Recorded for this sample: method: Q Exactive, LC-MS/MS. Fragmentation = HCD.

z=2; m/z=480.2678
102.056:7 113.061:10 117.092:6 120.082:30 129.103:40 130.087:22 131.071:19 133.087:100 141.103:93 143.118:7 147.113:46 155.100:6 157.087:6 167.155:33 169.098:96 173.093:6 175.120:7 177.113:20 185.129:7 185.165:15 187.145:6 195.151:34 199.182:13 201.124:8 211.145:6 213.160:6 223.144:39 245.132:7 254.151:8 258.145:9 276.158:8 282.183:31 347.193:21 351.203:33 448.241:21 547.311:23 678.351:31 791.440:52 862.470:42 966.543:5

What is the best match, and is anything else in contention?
{"PALMVTAEK": 0.99}

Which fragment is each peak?
102.06 = imm(E) | 129.10 = y1-H2O | 130.09 = y1-NH3 | 141.10 = a2 | 147.11 = y1 | 169.10 = b2 | 173.09 = internal TA | 185.13 = internal AL | 201.12 = internal VT | 245.13 = internal LM | 258.15 = y2-H2O | 276.16 = y2 | 282.18 = b3 | 347.19 = y3 | 448.24 = y4 | 547.31 = y5 | 678.35 = y6 | 791.44 = y7 | 862.47 = y8

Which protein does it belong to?
Bifunctional epoxide hydrolase 2 (EPHX2, P34913), residues 487 to 495.